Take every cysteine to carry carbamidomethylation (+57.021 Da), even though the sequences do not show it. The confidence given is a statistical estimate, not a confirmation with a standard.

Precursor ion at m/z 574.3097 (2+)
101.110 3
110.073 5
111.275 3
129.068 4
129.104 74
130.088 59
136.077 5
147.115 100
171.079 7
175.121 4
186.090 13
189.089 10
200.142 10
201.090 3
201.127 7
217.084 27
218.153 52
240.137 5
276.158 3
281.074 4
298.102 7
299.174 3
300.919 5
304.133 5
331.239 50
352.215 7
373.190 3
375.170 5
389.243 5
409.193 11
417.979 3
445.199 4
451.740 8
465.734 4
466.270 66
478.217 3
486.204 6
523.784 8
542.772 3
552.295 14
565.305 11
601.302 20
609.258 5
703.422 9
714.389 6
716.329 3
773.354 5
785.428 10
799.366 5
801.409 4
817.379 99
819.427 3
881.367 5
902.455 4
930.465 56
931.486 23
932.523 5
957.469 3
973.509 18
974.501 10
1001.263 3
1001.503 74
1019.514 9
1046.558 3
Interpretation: TDLDRTDLAK, 99%
PTMs: none
Molecular formula: C47H82N14O19
Calculated monoisotopic mass: 1146.5881 Da
Mass error: +14.6 ppm
Explained intensity: 78%
Bond coverage: 7 of 9
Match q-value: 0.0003
Order not fixed by the main ion series: L3-D4, T6-D7
Fragment matches: 147.115 (y1) | 218.153 (y2) | 331.239 (y3) | 703.422 (y6) | 352.215 (y6++) | 466.270 (y8++) | 1046.558 (y9) | 523.784 (y9++) | 217.084 (b2) | 445.199 (b4) | 601.302 (b5) | 817.379 (b7) | 409.193 (b7++) | 930.465 (b8) | 465.734 (b8++) | 1001.503 (b9) | 129.104 (y1-H2O) | 130.088 (y1-NH3) | 200.142 (y2-H2O) | 201.127 (y2-NH3) | 799.366 (b7-H2O) | 189.089 (a2) | 973.509 (a9) | 565.305 (p-H2O++) | 373.190 (int. DRT) | 101.110 (K immonium)

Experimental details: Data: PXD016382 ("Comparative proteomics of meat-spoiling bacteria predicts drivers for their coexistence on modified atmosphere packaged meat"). The sample: material: bacterial cells; medium: meat simulation medium; time: exponential growth phase. Cleavage enzyme: trypsin. Spectra were acquired by HCD fragmentation; the instrument was Q Exactive HF-X.